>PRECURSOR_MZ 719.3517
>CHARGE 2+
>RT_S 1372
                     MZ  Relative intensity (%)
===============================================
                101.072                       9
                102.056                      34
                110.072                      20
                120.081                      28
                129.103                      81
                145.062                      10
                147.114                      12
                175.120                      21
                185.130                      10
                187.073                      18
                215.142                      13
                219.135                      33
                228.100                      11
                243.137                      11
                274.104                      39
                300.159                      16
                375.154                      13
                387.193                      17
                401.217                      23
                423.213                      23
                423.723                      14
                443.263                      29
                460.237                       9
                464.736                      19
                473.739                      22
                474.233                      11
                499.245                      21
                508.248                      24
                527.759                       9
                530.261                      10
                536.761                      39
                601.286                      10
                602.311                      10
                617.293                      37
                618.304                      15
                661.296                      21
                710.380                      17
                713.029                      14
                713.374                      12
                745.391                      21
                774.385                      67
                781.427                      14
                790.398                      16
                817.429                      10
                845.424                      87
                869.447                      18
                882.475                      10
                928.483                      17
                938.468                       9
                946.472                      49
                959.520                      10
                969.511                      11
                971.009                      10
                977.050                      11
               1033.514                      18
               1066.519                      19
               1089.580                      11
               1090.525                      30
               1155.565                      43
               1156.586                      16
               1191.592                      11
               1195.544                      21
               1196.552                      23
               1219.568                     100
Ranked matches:
  M[Oxidation]REDLLATSGELS | 99%
PTMs: oxidation on M1
Calculated mass: 1436.6817 Da
Mass error: +5.0 ppm
Explained intensity: 51%
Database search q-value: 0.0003
Measured neutral mass: 1436.689 Da
Residues whose order the peaks leave open: M1-L5, S9-G10, L12-S13
Peaks accounted for: 102.056 = immonium E; 219.135 = y2; 274.104 = int. SGE; 300.159 = int. GEL; 375.154 = int. TSGE; 387.193 = y4-H2O; 423.213 = b7++; 464.736 = b8-H2O++; 473.739 = b8++; 508.248 = b9-H2O++; 536.761 = b10-H2O++; 601.286 = b11-H2O++; 661.296 = b5; 774.385 = b6; 781.427 = b7-CH4SO; 817.429 = a7; 845.424 = b7; 882.475 = b8-CH4SO; 946.472 = b8; 969.511 = b9-CH4SO; 1090.525 = b10; 1155.565 = b11-CH4SO; 1219.568 = b11
Likely interfering peptide: RQMSVSTFEEITKSEPER, charge 3, m/z 718.69; its peaks: 175.120 = y1; 401.217 = y3; 530.261 = y4; 602.311 = b5; 617.293 = y5; 745.391 = y6; 959.520 = y8; 1195.544 = b10

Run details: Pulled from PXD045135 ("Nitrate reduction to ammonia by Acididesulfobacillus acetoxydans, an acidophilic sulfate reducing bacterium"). The sample originates from Acididesulfobacillus acetoxydans. Cleavage enzyme: trypsin. The fragmentation method was HCD, and the measurements were made on Orbitrap Exploris 480.